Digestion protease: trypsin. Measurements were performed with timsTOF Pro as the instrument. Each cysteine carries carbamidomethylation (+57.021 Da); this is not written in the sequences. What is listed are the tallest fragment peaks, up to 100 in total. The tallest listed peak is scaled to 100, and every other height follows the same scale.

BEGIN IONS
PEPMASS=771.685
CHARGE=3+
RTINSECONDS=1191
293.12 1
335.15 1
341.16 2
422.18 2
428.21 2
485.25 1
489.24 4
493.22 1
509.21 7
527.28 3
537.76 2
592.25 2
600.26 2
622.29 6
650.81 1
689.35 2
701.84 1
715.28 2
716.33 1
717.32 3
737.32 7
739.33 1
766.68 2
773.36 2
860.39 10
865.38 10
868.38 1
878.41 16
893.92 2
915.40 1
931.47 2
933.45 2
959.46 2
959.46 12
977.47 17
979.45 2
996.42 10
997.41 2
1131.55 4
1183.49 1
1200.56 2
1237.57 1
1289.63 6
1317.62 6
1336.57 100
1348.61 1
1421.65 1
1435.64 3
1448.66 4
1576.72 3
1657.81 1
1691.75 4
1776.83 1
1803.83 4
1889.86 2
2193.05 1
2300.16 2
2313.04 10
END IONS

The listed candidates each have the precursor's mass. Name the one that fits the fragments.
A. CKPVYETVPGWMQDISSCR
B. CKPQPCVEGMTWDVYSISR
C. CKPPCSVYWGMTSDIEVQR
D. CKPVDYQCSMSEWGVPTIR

(A)
b and y ions matched: 19 for A, 0 for B, 0 for C and 1 for D.

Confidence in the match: almost certain, 99%
Marked peaks:
335.15  y2
341.16  internal PGW
422.18  y3
485.25  b4
489.24  b8++
509.21  y4
537.76  b9++
600.26  internal PGWMQ
622.29  y5
689.35  internal PVYETV
715.28  internal PGWMQD
737.32  y6
860.39  b7-H2O
865.38  y7
878.41  b7
959.46  b8-H2O
977.47  b8
996.42  y8
1131.55  b10
1289.63  a11
1317.62  b11
1336.57  y11
1435.64  y12
1448.66  b12
1576.72  b13
1691.75  b14
2313.04  prec